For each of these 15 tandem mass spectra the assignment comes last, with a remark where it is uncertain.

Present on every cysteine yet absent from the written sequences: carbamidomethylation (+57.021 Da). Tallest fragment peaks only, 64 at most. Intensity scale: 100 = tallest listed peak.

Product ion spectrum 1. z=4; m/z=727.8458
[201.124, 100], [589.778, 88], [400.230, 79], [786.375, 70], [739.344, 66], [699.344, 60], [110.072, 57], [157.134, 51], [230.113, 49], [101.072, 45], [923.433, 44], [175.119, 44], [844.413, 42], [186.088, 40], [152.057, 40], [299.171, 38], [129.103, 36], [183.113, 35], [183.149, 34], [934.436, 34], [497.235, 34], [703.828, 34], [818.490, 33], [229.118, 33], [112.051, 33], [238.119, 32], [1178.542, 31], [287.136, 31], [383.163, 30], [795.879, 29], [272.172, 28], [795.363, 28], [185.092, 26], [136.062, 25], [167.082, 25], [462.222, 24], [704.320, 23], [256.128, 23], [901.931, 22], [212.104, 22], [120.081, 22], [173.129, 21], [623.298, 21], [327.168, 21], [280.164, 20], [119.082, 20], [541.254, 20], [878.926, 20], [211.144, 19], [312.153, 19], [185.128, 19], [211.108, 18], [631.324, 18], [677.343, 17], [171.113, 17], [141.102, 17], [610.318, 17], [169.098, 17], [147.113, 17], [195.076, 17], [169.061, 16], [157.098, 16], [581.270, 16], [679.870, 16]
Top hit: EVTQGLIGQQS(+79.97)PIASTSAHHSPSDQPR
Conf.: probable
Could also be: n/a
Bond coverage: 12 of 26
Labelled peaks: imm Q at 101.072, imm H at 110.072, internal-SP-CO at 157.098, internal-IA-CO at 157.134, internal-SP-H2O at 167.082, internal-GL at 171.113, y1+ at 175.119, internal-PI-CO at 183.149, internal-SP at 185.092, internal-IA at 185.128, internal-QG at 186.088, a2+ at 201.124, b2-H2O+ at 211.108, internal-PI at 211.144, internal-TQ-H2O at 212.104, b2+ at 229.118, internal-TQ at 230.113, y2+ at 272.172, internal-TQG at 287.136, internal-QGL at 299.171, b3-H2O+ at 312.153, y3+ at 400.230, y8++ at 462.222, b5-H2O+ at 497.235, b6-H2O+ at 610.318, y6+ at 699.344, y13++ at 703.828, y19+++ at 704.320, y14++ at 739.344, y7+ at 786.375, y15++ at 795.879, y16++ at 844.413, y17-H3PO4++ at 878.926, y8+ at 923.433

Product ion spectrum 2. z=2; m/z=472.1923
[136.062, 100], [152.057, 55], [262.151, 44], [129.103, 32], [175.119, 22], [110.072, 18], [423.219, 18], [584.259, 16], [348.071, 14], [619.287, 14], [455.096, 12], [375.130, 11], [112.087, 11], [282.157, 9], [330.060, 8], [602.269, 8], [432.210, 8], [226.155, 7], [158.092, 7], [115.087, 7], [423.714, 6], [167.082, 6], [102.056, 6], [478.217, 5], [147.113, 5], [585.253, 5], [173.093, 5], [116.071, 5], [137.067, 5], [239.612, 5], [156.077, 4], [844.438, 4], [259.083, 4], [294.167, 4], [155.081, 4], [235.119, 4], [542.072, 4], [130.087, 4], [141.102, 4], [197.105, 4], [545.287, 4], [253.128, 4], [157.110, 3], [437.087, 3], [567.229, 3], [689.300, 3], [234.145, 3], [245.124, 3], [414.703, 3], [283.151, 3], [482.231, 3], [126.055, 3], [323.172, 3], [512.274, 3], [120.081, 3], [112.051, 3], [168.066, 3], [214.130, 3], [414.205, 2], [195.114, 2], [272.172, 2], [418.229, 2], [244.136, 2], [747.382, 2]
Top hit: RGS(+79.97)WDSR
Conf.: secure
Could also be: n/a
Bond coverage: 3 of 6
Labelled peaks: imm R-NH3 at 112.087, y1-H2O+ at 157.110, y1-NH3+ at 158.092, y1+ at 175.119, b2-NH3+ at 197.105, b2+ at 214.130, b4-H3PO4++ at 235.119, y2-H2O+ at 244.136, y2-NH3+ at 245.124, y2+ at 262.151, b3-H3PO4+ at 283.151, b5-H3PO4+ at 584.259, y6-H3PO4+ at 689.300

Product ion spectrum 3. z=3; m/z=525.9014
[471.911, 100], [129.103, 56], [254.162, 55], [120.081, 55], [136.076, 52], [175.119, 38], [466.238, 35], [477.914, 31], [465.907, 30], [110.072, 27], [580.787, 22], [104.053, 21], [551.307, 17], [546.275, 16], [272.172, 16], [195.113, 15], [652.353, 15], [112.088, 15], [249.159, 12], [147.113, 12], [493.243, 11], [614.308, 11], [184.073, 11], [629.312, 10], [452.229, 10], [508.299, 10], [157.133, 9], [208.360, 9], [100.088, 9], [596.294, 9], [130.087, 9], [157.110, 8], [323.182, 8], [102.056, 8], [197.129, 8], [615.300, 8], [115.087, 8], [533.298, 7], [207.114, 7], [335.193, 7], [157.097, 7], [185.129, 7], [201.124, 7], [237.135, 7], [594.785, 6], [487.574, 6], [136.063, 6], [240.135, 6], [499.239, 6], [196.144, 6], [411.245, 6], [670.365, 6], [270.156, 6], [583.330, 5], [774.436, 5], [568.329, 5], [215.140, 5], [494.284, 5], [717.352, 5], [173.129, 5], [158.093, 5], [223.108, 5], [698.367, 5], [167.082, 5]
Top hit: RPS(+79.97)FGSMTGM(+15.99)RPR
Conf.: uncertain
Could also be: RPSFGS(+79.97)MTGM(+15.99)RPR (outside chance); RPS(+79.97)FGSM(+15.99)TGMRPR (outside chance)
The doubt is over which residue is modified.
Labelled peaks under the best match: imm M at 104.053, imm R-NH3 at 112.088, imm F at 120.081, y1-H2O+ at 157.110, y1-NH3+ at 158.093, y1+ at 175.119, b2-NH3+ at 237.135, b2+ at 254.162, y2+ at 272.172, b3-H3PO4+ at 323.182, y3-NH3+ at 411.245, parent-H3PO4+++ at 493.243, y5-CH4SO+ at 568.329, b6-H3PO4+ at 614.308, y5-NH3+ at 615.300

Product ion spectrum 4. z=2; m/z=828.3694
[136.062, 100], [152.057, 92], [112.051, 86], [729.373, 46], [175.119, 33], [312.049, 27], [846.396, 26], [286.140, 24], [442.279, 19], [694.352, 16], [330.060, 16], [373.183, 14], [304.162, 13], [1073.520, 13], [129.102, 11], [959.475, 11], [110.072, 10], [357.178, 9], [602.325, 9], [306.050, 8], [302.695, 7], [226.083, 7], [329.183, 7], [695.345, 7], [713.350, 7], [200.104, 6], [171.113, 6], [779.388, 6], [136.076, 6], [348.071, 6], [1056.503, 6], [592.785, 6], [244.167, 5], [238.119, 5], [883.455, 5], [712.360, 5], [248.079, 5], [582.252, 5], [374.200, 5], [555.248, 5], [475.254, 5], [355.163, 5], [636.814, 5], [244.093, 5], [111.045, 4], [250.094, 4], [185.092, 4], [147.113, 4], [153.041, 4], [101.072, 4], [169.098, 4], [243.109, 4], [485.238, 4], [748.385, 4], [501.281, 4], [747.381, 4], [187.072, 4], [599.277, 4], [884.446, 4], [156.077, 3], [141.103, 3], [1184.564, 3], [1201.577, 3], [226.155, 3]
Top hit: LGDAQNIDETKS(+79.97)ER
Conf.: secure
Could also be: n/a
Bond coverage: 8 of 13
Labelled peaks: imm Q at 101.072, b2+ at 171.113, y1+ at 175.119, internal-GDA at 244.093, b3+ at 286.140, y2+ at 304.162, a4+ at 329.183, b4+ at 357.178, y3-H3PO4+ at 373.183, b5+ at 485.238, y4-H3PO4+ at 501.281, b6-NH3+ at 582.252, b6+ at 599.277, y5-H3PO4+ at 602.325, y11-H3PO4++ at 636.814, b7-H2O+ at 694.352, b7+ at 712.360, y7-H3PO4+ at 846.396, y8-H3PO4+ at 959.475, y9-H3PO4+ at 1073.520, y10-H3PO4+ at 1201.577

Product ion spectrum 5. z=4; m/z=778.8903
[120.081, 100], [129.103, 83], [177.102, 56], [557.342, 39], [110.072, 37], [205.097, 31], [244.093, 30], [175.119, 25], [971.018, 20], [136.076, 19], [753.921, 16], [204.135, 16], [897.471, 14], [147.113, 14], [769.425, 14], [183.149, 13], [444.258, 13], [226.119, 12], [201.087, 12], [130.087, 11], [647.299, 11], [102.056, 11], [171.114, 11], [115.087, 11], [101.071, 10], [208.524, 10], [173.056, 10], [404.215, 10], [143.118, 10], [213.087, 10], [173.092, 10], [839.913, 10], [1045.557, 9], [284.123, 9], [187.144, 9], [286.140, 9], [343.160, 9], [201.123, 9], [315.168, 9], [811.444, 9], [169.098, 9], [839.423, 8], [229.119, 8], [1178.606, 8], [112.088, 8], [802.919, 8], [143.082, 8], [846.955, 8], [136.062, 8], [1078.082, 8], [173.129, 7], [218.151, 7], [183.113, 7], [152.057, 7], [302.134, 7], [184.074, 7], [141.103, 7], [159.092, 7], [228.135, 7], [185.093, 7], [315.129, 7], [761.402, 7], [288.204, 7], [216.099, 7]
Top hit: GFLDGAVAETLFTADGDVIKRS(+79.97)PDLPATR
Conf.: probable
Could also be: n/a
Bond coverage: 6 of 28
Labelled peaks: imm E at 102.056, imm R-NH3 at 112.088, imm F at 120.081, y1+ at 175.119, a2+ at 177.102, b2+ at 205.097, internal-GAV at 228.135, internal-DGA at 244.093, internal-AET-H2O at 284.123, internal-LDG at 286.140, internal-AET at 302.134, internal-DGAV at 343.160, y4+ at 444.258, y5+ at 557.342, y14-H3PO4++ at 753.921, y7+ at 769.425, y14++ at 802.919, y15-H3PO4++ at 811.444, y16-H3PO4++ at 846.955, y17-H3PO4++ at 897.471, y18-H3PO4++ at 971.018, y20-H3PO4++ at 1078.082

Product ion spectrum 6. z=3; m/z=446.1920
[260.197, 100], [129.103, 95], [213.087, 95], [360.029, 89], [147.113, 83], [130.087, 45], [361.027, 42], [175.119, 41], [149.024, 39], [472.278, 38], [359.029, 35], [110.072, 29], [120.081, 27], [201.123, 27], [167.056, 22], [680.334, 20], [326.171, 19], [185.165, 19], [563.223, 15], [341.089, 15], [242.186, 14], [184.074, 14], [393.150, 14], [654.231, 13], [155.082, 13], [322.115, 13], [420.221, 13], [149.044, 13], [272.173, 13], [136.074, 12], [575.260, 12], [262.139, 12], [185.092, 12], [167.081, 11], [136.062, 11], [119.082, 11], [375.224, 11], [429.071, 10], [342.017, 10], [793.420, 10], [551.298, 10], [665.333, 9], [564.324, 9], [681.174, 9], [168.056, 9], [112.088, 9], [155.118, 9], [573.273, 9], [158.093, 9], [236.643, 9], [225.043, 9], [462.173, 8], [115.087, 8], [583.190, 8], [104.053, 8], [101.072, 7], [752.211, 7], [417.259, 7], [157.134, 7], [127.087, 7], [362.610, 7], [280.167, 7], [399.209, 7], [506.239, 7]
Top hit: TCS(+79.97)HDALPDLK
Conf.: uncertain
Could also be: T(+79.97)CSHDALPDLK (uncertain)
The doubt is over which residue is modified.
Labelled peaks under the best match: imm H at 110.072, y1-H2O+ at 129.103, y1-NH3+ at 130.087, y1+ at 147.113, y4++ at 236.643, y2-H2O+ at 242.186, y2+ at 260.197, internal-LPD at 326.171, b5++ at 341.089, y3+ at 375.224, y4+ at 472.278, b5-H3PO4+ at 583.190, b6-H3PO4+ at 654.231, b5+ at 681.174, b6+ at 752.211

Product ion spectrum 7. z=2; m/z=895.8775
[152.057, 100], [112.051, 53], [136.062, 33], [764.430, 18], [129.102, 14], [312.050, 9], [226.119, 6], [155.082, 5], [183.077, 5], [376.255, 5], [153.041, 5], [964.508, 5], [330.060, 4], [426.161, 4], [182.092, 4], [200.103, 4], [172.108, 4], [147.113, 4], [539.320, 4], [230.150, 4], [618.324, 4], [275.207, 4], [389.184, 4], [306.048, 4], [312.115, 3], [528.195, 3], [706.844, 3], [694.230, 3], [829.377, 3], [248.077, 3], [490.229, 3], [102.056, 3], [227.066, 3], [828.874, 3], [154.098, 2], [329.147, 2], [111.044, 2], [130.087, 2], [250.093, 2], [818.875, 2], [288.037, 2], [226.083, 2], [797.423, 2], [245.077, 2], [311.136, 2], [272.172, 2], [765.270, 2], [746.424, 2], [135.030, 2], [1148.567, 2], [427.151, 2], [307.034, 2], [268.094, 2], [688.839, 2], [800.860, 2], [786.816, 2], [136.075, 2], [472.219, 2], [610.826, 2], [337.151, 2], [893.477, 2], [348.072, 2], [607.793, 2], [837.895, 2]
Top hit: QAEDTS(+79.97)DAEPQYTKK
Conf.: probable
Could also be: QAEDT(+79.97)SDAEPQYTKK (outside chance)
The doubt is over which residue is modified.
Bond coverage: 9 of 14
Labelled peaks under the best match: imm E at 102.056, y1-H2O+ at 129.102, y1-NH3+ at 130.087, imm Y at 136.075, y1+ at 147.113, a2+ at 172.108, b2-H2O+ at 182.092, b2-NH3+ at 183.077, b2+ at 200.103, y2+ at 275.207, b3-H2O+ at 311.136, b3-NH3+ at 312.115, b3+ at 329.147, y3+ at 376.255, internal-PQY at 389.184, b4-H2O+ at 426.161, b4-NH3+ at 427.151, internal-PQYT at 490.229, b5-NH3+ at 528.195, y4+ at 539.320, internal-PQYTK at 618.324, y6-H2O+ at 746.424, y6+ at 764.430, y7+ at 893.477, y8+ at 964.508, y10-H3PO4+ at 1148.567

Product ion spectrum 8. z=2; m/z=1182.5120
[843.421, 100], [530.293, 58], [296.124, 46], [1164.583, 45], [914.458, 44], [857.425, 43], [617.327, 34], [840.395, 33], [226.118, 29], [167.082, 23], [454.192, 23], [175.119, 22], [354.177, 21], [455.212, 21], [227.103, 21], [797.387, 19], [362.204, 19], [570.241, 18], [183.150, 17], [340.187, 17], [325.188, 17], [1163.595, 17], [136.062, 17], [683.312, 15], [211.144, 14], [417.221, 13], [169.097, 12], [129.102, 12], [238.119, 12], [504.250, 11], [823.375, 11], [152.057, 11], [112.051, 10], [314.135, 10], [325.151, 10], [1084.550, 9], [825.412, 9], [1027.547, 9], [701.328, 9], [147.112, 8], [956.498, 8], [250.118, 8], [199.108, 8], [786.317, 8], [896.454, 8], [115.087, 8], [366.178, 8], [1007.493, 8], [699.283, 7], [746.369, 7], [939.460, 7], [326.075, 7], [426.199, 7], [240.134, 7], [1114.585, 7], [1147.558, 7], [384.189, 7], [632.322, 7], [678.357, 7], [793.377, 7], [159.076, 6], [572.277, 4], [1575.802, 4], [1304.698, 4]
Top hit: SAS(+79.97)PEPLEDDESIAPESPASQK
Conf.: probable
Could also be: S(+79.97)ASPEPLEDDESIAPESPASQK (outside chance)
The doubt is over which residue is modified.
Bond coverage: 11 of 21
Labelled peaks under the best match: y1-H2O+ at 129.102, y1+ at 147.112, b2+ at 159.076, internal-PES-H2O at 296.124, internal-PES at 314.135, b4-H3PO4+ at 325.151, b3+ at 326.075, internal-EPL at 340.187, y3+ at 362.204, internal-PASQ at 384.189, b5-H3PO4+ at 454.192, internal-PLED at 455.212, y5+ at 530.293, internal-PLEDD at 570.241, y6+ at 617.327, internal-PLEDDE at 699.283, y7+ at 746.369, b8-H3PO4+ at 793.377, y8-H2O+ at 825.412, y8+ at 843.421, y9-H2O+ at 896.454, y9+ at 914.458, y10+ at 1027.547, y11+ at 1114.585

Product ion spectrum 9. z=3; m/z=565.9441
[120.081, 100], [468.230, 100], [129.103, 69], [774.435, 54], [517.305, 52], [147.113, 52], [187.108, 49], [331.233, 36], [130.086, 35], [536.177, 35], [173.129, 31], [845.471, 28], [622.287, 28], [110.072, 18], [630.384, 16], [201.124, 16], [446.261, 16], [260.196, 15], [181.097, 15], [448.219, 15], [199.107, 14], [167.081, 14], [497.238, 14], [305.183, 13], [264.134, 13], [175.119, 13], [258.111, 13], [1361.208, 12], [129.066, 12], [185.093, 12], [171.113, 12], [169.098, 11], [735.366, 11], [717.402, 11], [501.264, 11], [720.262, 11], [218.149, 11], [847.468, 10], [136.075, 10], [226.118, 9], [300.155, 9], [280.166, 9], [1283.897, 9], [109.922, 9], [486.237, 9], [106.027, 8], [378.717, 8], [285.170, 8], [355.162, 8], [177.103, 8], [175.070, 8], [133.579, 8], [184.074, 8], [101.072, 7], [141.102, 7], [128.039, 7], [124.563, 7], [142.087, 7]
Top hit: SST(+79.97)PTPSIAGSLADALK
Conf.: favoured
Could also be: SSTPT(+79.97)PSIAGSLADALK (outside chance)
The doubt is over which residue is modified.
Labelled peaks under the best match: y1-H2O+ at 129.103, y1-NH3+ at 130.086, y1+ at 147.113, b2+ at 175.070, b3-H3PO4+ at 258.111, y2+ at 260.196, internal-LAD at 300.155, y3+ at 331.233, b4-H3PO4+ at 355.162, y8-H2O++ at 378.717, y4+ at 446.261, y5+ at 517.305, b5-H2O+ at 536.177, y6+ at 630.384, y7+ at 717.402, b7-H2O+ at 720.262, y8+ at 774.435, y9+ at 845.471

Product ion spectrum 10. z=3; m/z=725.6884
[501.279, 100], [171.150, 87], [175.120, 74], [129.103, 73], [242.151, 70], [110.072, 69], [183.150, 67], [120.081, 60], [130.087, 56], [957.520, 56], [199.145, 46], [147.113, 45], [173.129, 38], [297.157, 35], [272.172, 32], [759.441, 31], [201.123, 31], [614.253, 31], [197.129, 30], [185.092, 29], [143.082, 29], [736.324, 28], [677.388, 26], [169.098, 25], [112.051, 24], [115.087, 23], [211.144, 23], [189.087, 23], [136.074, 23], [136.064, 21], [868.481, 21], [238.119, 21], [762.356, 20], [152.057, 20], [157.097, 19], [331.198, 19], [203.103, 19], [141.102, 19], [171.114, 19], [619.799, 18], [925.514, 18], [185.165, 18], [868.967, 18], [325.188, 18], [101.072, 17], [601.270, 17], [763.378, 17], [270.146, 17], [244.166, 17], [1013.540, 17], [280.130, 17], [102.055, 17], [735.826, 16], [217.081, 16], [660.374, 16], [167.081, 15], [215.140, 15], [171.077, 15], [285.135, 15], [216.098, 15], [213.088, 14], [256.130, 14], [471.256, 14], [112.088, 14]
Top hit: AAVLQSSVGGGHGAGS(+79.97)PTLSVSR
Conf.: uncertain
Could also be: n/a
Labelled peaks: imm Q at 101.072, imm H at 110.072, imm R-NH3 at 112.088, a2+ at 115.087, b2+ at 143.082, y1+ at 175.120, b3+ at 242.151, y7+ at 759.441, y11-H3PO4+ at 1013.540

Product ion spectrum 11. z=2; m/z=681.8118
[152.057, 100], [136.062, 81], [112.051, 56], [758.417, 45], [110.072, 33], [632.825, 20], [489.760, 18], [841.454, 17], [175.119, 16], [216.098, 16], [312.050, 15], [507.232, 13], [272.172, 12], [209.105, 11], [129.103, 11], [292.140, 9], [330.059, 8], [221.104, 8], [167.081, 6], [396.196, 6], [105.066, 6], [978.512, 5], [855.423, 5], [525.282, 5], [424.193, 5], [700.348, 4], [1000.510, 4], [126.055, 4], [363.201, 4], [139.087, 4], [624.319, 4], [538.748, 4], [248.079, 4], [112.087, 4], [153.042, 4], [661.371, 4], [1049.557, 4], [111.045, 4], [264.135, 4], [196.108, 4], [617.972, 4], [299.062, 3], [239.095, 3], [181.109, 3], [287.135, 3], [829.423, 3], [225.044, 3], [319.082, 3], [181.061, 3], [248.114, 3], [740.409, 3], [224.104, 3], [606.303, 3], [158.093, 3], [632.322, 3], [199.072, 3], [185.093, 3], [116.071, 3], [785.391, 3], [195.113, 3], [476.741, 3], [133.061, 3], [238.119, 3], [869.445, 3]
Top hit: SQAHT(+79.97)PGQLSTR
Conf.: secure
Could also be: n/a
Bond coverage: 6 of 11
Labelled peaks: imm H at 110.072, imm R-NH3 at 112.087, y1-NH3+ at 158.093, y1+ at 175.119, b2-NH3+ at 199.072, b2+ at 216.098, b3+ at 287.135, y3+ at 363.201, a4+ at 396.196, b4+ at 424.193, y9-H3PO4++ at 489.760, b5-H3PO4+ at 507.232, y10-H3PO4++ at 525.282, y9++ at 538.748, parent-H3PO4++ at 632.825, y7-H2O+ at 740.409, y7+ at 758.417, y8-H3PO4+ at 841.454, y9-H3PO4+ at 978.512, y10-H3PO4+ at 1049.557

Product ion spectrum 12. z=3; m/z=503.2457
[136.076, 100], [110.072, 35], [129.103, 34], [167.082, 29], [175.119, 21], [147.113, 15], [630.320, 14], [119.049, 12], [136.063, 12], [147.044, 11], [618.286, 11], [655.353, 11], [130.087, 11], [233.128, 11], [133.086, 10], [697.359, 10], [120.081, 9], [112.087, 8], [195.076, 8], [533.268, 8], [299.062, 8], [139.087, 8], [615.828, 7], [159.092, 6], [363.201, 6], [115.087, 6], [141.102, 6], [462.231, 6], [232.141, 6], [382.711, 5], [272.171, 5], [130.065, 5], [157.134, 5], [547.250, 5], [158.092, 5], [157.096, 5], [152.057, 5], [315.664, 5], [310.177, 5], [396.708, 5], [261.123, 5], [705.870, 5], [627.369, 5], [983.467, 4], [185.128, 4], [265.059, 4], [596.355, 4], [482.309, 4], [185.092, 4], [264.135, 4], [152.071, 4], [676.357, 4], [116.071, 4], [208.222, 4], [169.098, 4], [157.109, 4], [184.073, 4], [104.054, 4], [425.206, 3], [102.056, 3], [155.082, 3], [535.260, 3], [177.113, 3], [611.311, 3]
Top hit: KRSIEPS(+79.97)PATEGR
Conf.: favoured
Could also be: KRS(+79.97)IEPSPATEGR (outside chance)
The doubt is over which residue is modified.
Labelled peaks under the best match: imm E at 102.056, imm R-NH3 at 112.087, y1-H2O+ at 157.109, y1-NH3+ at 158.092, y1+ at 175.119, y2+ at 232.141, y6++ at 315.664, y4+ at 462.231, y5+ at 533.268, b5-H2O+ at 596.355, y6+ at 630.320

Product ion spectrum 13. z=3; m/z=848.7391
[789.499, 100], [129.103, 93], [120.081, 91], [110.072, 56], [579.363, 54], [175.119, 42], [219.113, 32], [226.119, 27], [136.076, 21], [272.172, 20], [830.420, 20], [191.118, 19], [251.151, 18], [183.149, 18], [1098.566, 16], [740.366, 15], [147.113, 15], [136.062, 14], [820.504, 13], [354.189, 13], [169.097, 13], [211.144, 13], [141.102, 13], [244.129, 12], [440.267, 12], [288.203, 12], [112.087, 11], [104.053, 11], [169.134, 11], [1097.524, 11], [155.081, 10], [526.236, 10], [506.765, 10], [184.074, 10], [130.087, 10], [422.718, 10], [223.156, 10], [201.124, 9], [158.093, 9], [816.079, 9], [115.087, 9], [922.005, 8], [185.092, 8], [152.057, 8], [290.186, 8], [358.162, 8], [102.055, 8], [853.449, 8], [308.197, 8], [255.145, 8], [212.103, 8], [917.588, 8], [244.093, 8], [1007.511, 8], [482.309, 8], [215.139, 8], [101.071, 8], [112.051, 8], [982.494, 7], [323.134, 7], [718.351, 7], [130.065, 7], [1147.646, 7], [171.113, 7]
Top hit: RAGS(+79.97)GDTLLEDAMDDKPLPPIPR
Conf.: favoured
Could also be: RAGSGDT(+79.97)LLEDAMDDKPLPPIPR (outside chance)
The doubt is over which residue is modified.
Labelled peaks under the best match: imm E at 102.055, imm M at 104.053, imm R-NH3 at 112.087, y1-NH3+ at 158.093, y1+ at 175.119, y2-NH3+ at 255.145, y2+ at 272.172, y5++ at 290.186, internal-PLP at 308.197, b4-H3PO4+ at 354.189, internal-LED at 358.162, y4+ at 482.309, b6-H3PO4+ at 526.236, y5+ at 579.363, b8-H3PO4+ at 740.366, y7+ at 789.499, parent-H3PO4+++ at 816.079, b9-H3PO4+ at 853.449, y8+ at 917.588, b10-H3PO4+ at 982.494, b11-H3PO4+ at 1097.524, y10+ at 1147.646

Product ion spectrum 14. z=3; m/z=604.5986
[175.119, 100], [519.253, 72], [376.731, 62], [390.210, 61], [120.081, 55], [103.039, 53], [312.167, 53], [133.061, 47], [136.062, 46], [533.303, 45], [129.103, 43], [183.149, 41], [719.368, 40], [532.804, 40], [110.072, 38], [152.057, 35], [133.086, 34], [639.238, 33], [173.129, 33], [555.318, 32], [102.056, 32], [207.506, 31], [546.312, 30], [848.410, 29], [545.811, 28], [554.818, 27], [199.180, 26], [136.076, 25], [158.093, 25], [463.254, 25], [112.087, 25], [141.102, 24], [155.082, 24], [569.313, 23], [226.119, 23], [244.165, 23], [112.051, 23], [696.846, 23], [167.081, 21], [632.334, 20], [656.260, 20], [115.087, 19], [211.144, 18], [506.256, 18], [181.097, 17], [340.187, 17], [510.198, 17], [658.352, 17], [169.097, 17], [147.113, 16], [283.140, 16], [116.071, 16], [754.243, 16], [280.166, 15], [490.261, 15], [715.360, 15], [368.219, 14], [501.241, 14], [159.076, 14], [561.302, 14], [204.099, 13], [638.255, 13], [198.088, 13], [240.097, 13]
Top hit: QGS(+79.97)GSQEPLESIEGTGR
Conf.: uncertain
Could also be: QGSGS(+79.97)QEPLESIEGTGR (uncertain)
The doubt is over which residue is modified.
Labelled peaks under the best match: imm E at 102.056, imm R-NH3 at 112.087, a2+ at 158.093, y1+ at 175.119, internal-EPL at 340.187, y4+ at 390.210, y5-H2O+ at 501.241, y5+ at 519.253, y6+ at 632.334, b7-H3PO4+ at 656.260, y7+ at 719.368, b7+ at 754.243, y8+ at 848.410

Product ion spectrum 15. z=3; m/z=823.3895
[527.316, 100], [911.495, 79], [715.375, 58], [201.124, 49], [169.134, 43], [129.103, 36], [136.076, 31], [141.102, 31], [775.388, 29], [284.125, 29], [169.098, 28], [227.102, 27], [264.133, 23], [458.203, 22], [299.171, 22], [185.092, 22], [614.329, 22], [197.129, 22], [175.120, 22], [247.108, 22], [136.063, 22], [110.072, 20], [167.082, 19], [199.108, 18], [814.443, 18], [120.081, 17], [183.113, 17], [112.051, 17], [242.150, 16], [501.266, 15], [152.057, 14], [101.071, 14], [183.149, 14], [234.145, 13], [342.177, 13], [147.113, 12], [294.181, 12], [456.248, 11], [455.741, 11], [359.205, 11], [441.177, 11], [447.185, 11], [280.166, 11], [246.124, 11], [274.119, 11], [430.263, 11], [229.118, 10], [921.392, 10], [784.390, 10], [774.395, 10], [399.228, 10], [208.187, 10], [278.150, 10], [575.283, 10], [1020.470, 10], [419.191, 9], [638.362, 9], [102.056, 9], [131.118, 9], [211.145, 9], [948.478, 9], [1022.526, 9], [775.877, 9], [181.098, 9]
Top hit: QYTT(+79.97)PPHTFTTTTPVTSPAPSR
Conf.: uncertain
Could also be: QYT(+79.97)TPPHTFTTTTPVTSPAPSR (outside chance); QYTTPPHTFTTTT(+79.97)PVTSPAPSR (outside chance)
The doubt is over which residue is modified.
Labelled peaks under the best match: a1+ at 101.071, imm H at 110.072, imm F at 120.081, imm Y at 136.076, y1+ at 175.120, a2+ at 264.133, b2-H2O+ at 274.119, y3-NH3+ at 342.177, y3+ at 359.205, internal-TTPV at 399.228, y9++ at 456.248, y6+ at 614.329, y7+ at 715.375, y8+ at 814.443, y9+ at 911.495

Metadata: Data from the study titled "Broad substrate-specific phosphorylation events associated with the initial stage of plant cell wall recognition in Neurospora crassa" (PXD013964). The sample derives from Neurospora crassa. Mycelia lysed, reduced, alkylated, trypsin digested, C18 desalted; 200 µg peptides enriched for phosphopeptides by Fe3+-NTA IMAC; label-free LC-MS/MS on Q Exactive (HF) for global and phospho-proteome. The enzyme used for digestion was trypsin.